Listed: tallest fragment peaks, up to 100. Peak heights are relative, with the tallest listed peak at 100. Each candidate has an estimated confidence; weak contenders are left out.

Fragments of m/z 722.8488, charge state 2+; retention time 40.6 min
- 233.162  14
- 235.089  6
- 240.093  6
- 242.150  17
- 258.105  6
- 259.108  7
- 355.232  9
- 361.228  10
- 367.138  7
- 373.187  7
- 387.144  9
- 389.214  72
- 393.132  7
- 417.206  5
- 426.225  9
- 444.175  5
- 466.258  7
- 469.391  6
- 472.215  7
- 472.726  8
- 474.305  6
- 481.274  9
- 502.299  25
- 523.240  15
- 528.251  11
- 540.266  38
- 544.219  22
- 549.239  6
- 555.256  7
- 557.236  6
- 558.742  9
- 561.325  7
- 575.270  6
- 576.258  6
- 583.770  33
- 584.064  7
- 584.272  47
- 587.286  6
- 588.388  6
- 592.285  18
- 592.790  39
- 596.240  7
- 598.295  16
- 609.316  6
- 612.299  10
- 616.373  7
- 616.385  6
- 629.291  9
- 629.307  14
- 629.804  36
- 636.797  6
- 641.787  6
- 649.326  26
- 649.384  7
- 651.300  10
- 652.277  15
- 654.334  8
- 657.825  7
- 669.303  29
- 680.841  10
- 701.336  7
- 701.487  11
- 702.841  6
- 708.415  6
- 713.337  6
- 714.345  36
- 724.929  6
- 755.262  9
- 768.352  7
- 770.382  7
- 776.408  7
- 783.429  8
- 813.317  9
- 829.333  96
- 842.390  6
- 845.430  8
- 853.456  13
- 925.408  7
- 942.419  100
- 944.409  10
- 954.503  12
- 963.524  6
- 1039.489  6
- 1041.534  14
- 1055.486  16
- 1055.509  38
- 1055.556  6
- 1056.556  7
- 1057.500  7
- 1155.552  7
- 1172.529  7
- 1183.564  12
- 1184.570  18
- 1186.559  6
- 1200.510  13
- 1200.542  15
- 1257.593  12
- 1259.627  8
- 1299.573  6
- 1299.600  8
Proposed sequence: FLQLLC(cam)ENHNR isolated at M+1
P(correct): 45%
Alternatives: FLQ(deam)LLC(cam)ENHNR (prob. 40%); anything else (prob. 15%)
Precursor neutral mass: 1443.683 Da (M+1 peak)
Annotated peaks (first sequence): y_7 (942.419) | y_6 (829.333) | b_3 (389.214) | y_9-17^2+ iso1 (584.272) | y_9^2+ iso1 (592.790) | y_8 (1055.509) | y_4 (540.266) | y_9-17^2+ (583.770) | y_5 (669.303) | b_4 (502.299) | y_9^2+ (592.285) | y_9 iso1 (1184.570) | internal LQ (242.150) | y_5-17 (652.277) | y_4-17 (523.240) | a_2 (233.162) | y_9 (1183.564) | y_8^2+ (528.251) | a_3 (361.228) | y_5-18 (651.300) | y_3 (426.225) | internal LQL (355.232) | y_7-17 (925.408) | b_9 (1155.552) | a_4 (474.305)

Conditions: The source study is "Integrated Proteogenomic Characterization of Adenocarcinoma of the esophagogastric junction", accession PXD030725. The sample comes from Homo sapiens. The sample: material: esophagogastric junction tissue. The proteins had been digested by trypsin. Acquisition was done on autoflex.